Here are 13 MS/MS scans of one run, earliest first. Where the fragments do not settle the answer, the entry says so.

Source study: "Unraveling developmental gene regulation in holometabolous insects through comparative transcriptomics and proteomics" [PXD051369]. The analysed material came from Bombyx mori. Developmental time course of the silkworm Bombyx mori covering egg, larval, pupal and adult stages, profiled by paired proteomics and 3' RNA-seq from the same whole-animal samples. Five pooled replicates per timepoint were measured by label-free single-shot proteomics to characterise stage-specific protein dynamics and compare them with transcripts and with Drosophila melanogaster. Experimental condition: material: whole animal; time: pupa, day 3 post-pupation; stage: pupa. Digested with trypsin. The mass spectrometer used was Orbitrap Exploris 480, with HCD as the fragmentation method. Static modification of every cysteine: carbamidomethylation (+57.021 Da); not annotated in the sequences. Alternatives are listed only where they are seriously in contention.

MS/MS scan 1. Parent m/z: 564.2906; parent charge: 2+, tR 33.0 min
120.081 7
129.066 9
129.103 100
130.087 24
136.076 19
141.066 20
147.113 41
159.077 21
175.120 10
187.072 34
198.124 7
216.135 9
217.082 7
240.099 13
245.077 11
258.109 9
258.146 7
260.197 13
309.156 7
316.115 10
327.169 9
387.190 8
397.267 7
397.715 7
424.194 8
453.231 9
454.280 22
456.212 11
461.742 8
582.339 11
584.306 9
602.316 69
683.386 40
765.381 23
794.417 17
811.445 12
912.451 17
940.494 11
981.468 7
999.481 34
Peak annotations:
147.11  y(1) +K
602.32  y(5)
765.38  y(6) +Y
912.45  y(7) +F
999.48  y(8) +S
216.14  b(2) +KS
981.47  b(8)
129.10  y(1)-H2O
130.09  y(1)-NH3
258.15  y(2)-H2O
387.19  y(3)-NH3
584.31  y(5)-H2O
198.12  b(2)-H2O
309.16  int. PTQ-H2O
327.17  int. PTQ
456.21  int. PTQE
120.08  imm F
136.08  imm Y
Assignment: KSFYPTQEK, probability 0.99

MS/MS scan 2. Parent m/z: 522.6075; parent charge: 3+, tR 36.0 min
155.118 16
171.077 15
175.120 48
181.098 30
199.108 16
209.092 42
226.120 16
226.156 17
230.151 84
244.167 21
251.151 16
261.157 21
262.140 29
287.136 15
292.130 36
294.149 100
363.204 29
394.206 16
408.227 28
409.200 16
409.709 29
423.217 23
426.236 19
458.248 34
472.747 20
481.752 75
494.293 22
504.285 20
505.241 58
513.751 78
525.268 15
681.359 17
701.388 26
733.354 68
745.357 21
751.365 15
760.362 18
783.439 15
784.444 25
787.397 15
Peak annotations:
262.14  y(2) +DK
701.39  y(6)
481.75  b(8)²⁺
472.75  b(8)-H2O²⁺
Assignment: KITTYEEPKVDDK, probability 0.90

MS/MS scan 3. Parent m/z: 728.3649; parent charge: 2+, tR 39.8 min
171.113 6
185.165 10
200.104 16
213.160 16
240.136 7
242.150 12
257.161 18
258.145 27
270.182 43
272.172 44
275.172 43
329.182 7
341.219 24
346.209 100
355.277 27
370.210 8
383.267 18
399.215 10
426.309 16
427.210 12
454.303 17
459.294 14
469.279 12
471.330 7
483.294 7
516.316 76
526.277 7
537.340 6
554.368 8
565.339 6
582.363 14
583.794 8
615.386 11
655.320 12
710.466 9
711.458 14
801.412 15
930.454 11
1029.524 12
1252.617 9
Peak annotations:
801.41  y(7)
930.45  y(8) +E
1029.52  y(9) +V
583.79  y(10)²⁺ +H
427.21  b(4)
526.28  b(5) +V
655.32  b(6) +E
399.22  a(4)
Assignment: FAAHVEPTNENVK, probability 0.90

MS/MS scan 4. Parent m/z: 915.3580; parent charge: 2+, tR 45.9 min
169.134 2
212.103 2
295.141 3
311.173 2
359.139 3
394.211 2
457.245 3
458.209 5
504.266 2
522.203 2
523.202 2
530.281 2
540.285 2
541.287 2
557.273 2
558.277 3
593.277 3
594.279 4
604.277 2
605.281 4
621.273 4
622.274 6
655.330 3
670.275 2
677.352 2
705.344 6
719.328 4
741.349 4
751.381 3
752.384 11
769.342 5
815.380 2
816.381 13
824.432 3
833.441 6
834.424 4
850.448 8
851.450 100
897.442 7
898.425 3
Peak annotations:
705.34  y(6)
457.25  y(4)-NH3
816.38  y(7)-H2O
670.28  y(11)-H2O²⁺
Assignment: NNEDCFSEEACVNNK, probability 0.60; another sequence or form, probability 0.40

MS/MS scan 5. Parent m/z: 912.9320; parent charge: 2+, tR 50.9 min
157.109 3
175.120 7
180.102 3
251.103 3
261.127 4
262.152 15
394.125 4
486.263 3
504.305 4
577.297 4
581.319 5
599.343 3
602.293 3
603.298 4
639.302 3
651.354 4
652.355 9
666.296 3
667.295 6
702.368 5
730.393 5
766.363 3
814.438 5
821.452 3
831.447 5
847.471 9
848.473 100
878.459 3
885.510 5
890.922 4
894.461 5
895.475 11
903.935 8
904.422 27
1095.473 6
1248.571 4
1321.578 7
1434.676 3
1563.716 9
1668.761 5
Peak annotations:
175.12  y(1) +R
262.15  y(2) +S
577.30  y(5) +SVE
1095.47  y(10)
1321.58  y(12) +PE
1668.76  y(15) +YAL
730.39  b(6)
1248.57  b(11)
1434.68  b(13) +SV
1563.72  b(14) +E
157.11  y(1)-H2O
903.94  parent-H2O²⁺
904.42  parent-NH3²⁺
Assignment: RYALPEGCTAESVESR, probability 0.90

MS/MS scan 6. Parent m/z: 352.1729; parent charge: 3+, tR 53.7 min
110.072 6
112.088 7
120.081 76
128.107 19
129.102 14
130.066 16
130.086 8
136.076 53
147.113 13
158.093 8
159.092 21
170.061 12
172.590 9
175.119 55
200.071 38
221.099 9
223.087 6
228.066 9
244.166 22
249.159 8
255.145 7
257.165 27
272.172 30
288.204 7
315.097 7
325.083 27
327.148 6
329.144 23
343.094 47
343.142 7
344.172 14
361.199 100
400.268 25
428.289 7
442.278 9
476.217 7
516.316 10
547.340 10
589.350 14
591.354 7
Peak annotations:
147.11  y(1) +K
129.10  y(1)-H2O
130.09  y(1)-NH3
110.07  imm H
120.08  imm F
136.08  imm Y
Assignment: YFTDHMLK, probability 0.55; another sequence or form, probability 0.45

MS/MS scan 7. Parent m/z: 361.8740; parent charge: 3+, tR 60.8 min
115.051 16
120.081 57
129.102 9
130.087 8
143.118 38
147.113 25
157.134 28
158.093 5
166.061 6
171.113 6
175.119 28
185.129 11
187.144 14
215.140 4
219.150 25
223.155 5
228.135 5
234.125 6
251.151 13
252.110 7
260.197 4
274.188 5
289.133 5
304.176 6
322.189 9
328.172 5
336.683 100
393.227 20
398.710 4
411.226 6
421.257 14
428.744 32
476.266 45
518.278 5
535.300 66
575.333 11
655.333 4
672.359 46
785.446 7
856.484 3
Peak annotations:
175.12  y(1) +R
274.19  y(2) +V
421.26  y(3) +F
535.30  y(4) +N
672.36  y(5) +H
336.68  y(5)²⁺
785.45  y(6) +L
393.23  y(6)²⁺
856.48  y(7) +A
428.74  y(7)²⁺
115.05  b(2) +GG
228.14  b(3) +L
158.09  y(1)-NH3
518.28  y(4)-NH3
655.33  y(5)-NH3
328.17  y(5)-NH3²⁺
143.12  int. GL-CO
157.13  int. LA-CO
171.11  int. GL
185.13  int. LA
223.16  int. LH-CO
251.15  int. LH
252.11  int. HN
322.19  int. ALH
120.08  imm F
Assignment: GGLALHNFVR, probability 0.99

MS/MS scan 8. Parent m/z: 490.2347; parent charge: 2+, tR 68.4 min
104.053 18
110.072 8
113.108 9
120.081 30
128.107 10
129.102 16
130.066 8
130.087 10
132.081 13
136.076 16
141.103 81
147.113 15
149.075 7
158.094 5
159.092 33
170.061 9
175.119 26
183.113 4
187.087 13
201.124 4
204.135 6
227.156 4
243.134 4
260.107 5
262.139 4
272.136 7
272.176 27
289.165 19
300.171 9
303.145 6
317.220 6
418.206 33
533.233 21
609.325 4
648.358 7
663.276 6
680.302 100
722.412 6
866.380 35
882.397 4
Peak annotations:
175.12  y(1) +R
289.17  y(2) +N
418.21  y(3) +E
533.23  y(4) +D
680.30  y(5) +F
866.38  y(6) +W
300.17  b(2) +IW
158.09  y(1)-NH3
272.14  y(2)-NH3
663.28  y(5)-NH3
272.18  a(2)
120.08  imm F
159.09  imm W
Assignment: IWFDENR, probability 0.99

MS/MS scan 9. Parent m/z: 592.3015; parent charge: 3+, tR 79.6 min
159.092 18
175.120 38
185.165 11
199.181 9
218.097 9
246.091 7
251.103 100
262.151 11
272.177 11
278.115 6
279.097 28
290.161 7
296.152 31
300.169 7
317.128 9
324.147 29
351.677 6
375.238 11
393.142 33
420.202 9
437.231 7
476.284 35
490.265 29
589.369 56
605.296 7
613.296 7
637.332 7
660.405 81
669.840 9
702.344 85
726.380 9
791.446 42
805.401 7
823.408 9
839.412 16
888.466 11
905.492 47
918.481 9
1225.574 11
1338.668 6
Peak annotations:
175.12  y(1) +R
490.27  y(4) +SLD
605.30  y(5) +D
702.34  y(6) +P
351.68  y(6)²⁺
839.41  y(7) +H
420.20  y(7)²⁺
1225.57  y(11)
613.30  y(11)²⁺
1338.67  y(12) +L
669.84  y(12)²⁺
726.38  y(13)²⁺ +L
324.15  b(2) +HW
437.23  b(3) +L
823.41  b(7)
805.40  b(7)-H2O
918.48  b(8)-H2O
296.15  a(2)
159.09  imm W
Assignment: HWLLGESLHPDSLDR, probability 0.99

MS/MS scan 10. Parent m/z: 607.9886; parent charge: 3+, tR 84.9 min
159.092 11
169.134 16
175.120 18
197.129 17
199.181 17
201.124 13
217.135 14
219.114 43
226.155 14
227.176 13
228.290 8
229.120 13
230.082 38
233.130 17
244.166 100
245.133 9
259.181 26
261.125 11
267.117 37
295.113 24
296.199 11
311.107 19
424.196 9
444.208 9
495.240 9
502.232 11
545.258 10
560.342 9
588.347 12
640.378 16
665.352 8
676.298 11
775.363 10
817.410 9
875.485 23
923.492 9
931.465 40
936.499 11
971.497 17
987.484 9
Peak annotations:
244.17  y(2) +PK
295.11  b(2) +YM
226.16  y(2)-H2O
267.12  a(2)
296.20  int. PVV
444.21  int. AEKD
Assignment: YMILAPVVM[Oxidation]TAEKDPK, probability 0.35; YM[Oxidation]ILAPVVMTAEKDPK, probability 0.25; another sequence or form, probability 0.40

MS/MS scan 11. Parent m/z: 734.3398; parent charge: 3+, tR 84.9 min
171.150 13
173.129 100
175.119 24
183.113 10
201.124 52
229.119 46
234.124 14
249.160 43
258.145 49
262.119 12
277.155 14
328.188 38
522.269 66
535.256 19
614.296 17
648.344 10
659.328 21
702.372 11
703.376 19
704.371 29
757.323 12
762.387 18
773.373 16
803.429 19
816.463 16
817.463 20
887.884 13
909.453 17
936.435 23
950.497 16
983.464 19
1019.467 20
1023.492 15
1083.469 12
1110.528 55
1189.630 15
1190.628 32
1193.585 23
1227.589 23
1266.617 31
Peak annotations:
175.12  y(1) +R
522.27  y(4) +PSY
659.33  y(5) +H
773.37  y(6) +N
936.44  y(7) +Y
1083.47  y(8) +M[Oxidation]
757.32  y(12)²⁺
887.88  y(14)²⁺ +NF
229.12  b(2) +LD
328.19  b(3) +V
1019.47  y(8)-CH4SO
201.12  a(2)
Assignment: LDVVNFDSDIM[Oxidation]YNHPSYR, probability 0.99

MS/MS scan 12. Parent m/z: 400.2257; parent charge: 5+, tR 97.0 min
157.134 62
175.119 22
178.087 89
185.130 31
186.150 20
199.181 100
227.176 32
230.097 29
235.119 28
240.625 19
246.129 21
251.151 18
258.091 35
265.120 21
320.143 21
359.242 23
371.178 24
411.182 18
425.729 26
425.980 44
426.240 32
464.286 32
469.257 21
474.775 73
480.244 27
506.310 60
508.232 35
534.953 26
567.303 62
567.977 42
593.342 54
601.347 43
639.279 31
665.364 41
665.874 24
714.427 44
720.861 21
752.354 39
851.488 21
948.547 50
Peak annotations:
464.29  y(4)
601.35  y(5) +H
714.43  y(6) +L
851.49  y(7) +H
948.55  y(8) +P
474.78  y(8)²⁺
665.36  y(11)²⁺ +HML
534.95  y(13)³⁺ +CL
567.30  y(14)³⁺ +P
227.18  b(2) +LL
199.18  a(2)
371.18  int. PCL
411.18  int. CLH
508.23  int. PCLH
639.28  int. PCLHM
752.35  int. PCLHML
Assignment: LLAPCLHMLPHLHFGLK, probability 0.99

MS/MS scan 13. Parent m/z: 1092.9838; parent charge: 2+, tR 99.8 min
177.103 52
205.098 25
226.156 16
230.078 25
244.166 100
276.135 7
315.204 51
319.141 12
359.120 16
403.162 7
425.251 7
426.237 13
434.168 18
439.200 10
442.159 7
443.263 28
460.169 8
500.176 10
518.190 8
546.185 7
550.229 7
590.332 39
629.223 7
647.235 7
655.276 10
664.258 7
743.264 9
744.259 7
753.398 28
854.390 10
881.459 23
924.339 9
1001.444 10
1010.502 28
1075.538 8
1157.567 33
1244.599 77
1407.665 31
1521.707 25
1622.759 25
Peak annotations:
244.17  y(2) +PK
315.20  y(3) +A
443.26  y(4) +Q
590.33  y(5) +F
753.40  y(6) +Y
881.46  y(7) +Q
1010.50  y(8) +E
1157.57  y(9) +F
1244.60  y(10) +S
1407.67  y(11) +Y
1521.71  y(12) +N
1622.76  y(13) +T
205.10  b(2) +GF
319.14  b(3) +N
434.17  b(4) +D
664.26  b(6) +ET
226.16  y(2)-H2O
425.25  y(4)-H2O
426.24  y(4)-NH3
546.19  b(5)-NH3
647.24  b(6)-NH3
924.34  b(8)-NH3
177.10  a(2)
230.08  int. ND
276.14  int. FQ
359.12  int. NDE
439.20  int. QYF
460.17  int. NDET
Assignment: GFNDETNYSFEQYFQAPK, probability 0.99